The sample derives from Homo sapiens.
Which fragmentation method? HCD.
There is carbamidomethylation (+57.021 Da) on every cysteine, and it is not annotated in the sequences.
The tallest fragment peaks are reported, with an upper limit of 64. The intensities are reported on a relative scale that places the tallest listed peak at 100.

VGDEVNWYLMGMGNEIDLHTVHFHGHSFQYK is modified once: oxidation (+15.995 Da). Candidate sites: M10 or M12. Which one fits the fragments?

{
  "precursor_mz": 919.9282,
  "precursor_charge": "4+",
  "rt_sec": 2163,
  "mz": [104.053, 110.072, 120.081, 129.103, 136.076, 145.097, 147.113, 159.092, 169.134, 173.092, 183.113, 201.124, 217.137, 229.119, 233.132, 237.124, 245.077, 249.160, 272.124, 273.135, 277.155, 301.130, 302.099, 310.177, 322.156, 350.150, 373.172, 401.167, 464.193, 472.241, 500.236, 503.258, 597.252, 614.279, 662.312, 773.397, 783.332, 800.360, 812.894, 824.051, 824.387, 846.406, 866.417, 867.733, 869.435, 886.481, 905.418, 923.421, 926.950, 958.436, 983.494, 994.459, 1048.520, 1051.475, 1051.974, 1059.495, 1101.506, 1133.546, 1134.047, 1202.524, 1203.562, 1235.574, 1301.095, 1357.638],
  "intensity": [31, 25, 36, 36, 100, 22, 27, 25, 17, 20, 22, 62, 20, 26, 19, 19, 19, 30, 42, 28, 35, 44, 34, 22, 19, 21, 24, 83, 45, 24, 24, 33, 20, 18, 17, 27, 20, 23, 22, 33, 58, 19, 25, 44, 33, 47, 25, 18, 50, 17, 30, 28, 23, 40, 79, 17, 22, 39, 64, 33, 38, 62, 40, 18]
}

A fit to y21^3 at 824.051 and y21^2 at 1235.574 is obtained with M12 and not with M10. It sits on M12: VGDEVNWYLMGM(+15.99)GNEIDLHTVHFHGHSFQYK.

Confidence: 0.95
Explained peaks: {"104.053": "imm(M)", "110.072": "imm(H)", "120.081": "imm(F)", "129.103": "a2", "136.076": "imm(Y)", "147.113": "y1", "159.092": "imm(W)", "183.113": "int. TV-H2O", "201.124": "int. TV", "229.119": "int. EV", "245.077": "int. DE", "249.160": "int. YL-CO", "272.124": "b3", "273.135": "int. NW-CO", "277.155": "int. YL", "301.130": "int. NW", "302.099": "int. GDE", "310.177": "y2", "322.156": "int. WY-CO", "350.150": "int. WY", "373.172": "a4", "401.167": "b4", "464.193": "int. NWY", "472.241": "a5", "500.236": "b5", "597.252": "b6-NH3", "614.279": "b6", "783.332": "b7-NH3", "800.360": "b7", "812.894": "y13^2", "824.051": "y21^3", "824.387": "y21^3 iso1", "866.417": "y7", "867.733": "y22^3", "869.435": "y14^2", "905.418": "y23^3", "926.950": "y15^2", "983.494": "y16^2", "1133.546": "y19^2", "1134.047": "y19^2 iso1", "1235.574": "y21^2", "1301.095": "y22^2", "1357.638": "y23^2"}